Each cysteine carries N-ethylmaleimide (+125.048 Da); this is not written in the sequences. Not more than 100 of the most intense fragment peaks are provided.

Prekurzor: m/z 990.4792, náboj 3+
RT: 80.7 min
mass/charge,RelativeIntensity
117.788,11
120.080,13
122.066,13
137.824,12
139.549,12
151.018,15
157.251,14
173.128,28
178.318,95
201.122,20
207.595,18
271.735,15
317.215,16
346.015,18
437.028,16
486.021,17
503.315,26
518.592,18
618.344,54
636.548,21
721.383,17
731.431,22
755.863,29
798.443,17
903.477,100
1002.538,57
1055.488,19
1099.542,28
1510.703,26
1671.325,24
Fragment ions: 317.22: y3 | 503.32: y5 | 618.34: y6 | 731.43: y7 | 903.48: y9 | 1002.54: y10 | 201.12: b2 | 1099.54: b10 | 1510.70: b14 | 755.86: b14^2 | 173.13: a2 | 120.08: imm F
First choice: SILAGEYDHLPENAFYM[Oxidation]VGDIDSVVAK (0.90)
Precursor error: -0.2 ppm | Explained intensity: 53% | Measured neutral mass: 2968.416 Da | Order not fixed by the main ion series: S1-I2, L3-L10, P11-A14, F15-M17, G19-D20, S23-V24, V25-K27

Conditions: Species in the dataset: Yarrowia lipolytica and Rhodotorula toruloides. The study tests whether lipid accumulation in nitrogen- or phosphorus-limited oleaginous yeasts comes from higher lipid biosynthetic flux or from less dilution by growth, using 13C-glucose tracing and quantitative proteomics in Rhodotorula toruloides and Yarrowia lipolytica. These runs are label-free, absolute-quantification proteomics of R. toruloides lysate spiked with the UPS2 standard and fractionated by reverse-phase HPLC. Conditions of this sample: strain: IFO0880; material: cells; method: label-free data-dependent acquisition, Orbitrap Fusion Lumos. Digestion enzyme: trypsin. MS2 fragmentation method: HCD.